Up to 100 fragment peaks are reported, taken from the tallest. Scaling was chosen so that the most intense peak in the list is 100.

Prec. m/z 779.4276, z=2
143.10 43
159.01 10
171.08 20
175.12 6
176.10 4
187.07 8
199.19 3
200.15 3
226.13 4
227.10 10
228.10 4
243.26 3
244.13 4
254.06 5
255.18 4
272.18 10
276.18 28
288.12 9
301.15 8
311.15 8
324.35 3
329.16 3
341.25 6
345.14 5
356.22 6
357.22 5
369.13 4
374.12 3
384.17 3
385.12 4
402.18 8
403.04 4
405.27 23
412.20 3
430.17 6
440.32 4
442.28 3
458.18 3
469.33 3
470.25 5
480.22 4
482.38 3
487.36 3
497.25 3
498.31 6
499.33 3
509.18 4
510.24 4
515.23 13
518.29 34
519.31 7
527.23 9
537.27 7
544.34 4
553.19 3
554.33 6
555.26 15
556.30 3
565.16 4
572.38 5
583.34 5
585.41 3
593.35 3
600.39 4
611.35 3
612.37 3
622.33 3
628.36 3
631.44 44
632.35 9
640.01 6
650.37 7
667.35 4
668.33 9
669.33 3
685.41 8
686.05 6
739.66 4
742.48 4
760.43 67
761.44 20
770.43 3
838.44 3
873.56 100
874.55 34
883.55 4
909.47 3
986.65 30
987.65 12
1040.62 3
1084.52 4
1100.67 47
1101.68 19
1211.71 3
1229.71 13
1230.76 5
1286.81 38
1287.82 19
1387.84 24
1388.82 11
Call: GITGENLLQ(deam)ILETR
Confidence: 0.99
Also possible: none close
Modified residues: deamidation on Q9; Elemental formula: C67H116N18O24; Mass error: -0.2 ppm; Bond coverage: 12 of 13; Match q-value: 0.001; Protein's organism: Ruminiclostridium cellulolyticum; Precursor neutral mass: 1556.841 Da; Stretches of unproven order: G1-I2
Peaks accounted for: {"y7": 873.56, "y6": 760.43, "y9": 1100.67, "y5": 631.44, "a2": 143.10, "y11": 1286.81, "y4": 518.29, "y7 M+1": 874.55, "y8": 986.65, "y2": 276.18, "y12": 1387.84, "y3": 405.27, "b2": 171.08, "y6 M+1": 761.44, "y9 M+1": 1101.68, "y11 M+1": 1287.82, "b6-NH3": 555.26, "y10": 1229.71, "y8 M+1": 987.65, "y12 M+1": 1388.82, "b3": 272.18, "y5 M+1": 632.35, "b7-NH3": 668.33, "b4-H2O": 311.15, "a4": 301.15, "b7": 685.41, "y4 M+1": 519.31, "a5": 430.17, "b6-H2O": 554.33, "y1": 175.12, "b6": 572.38, "y10 M+1": 1230.76, "a3": 244.13, "b7-H2O": 667.35, "b5-H2O": 440.32, "a6": 544.34, "b10": 1040.62, "b4": 329.16, "b6-NH3 M+1": 556.30, "b9-H2O": 909.47, "b7-NH3 M+1": 669.33, "b5": 458.18, "y10-H2O": 1211.71}

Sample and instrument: Conditions of this sample: organism: Ruminiclostridium cellulolyticum + Desulfovibrio vulgaris + Methanospirillum hungatei + Methanosaeta concilii; strain: H10 + Hildenborough + JF-1 + GP6; material: cells (quad-culture cell pellet); medium: modified VM medium with 10 g/L cellulose. The enzyme used for digestion was trypsin. Peptides were fragmented with HCD and the spectra were recorded on LTQ Orbitrap Elite. Fragment tolerance: 0.5 m/z.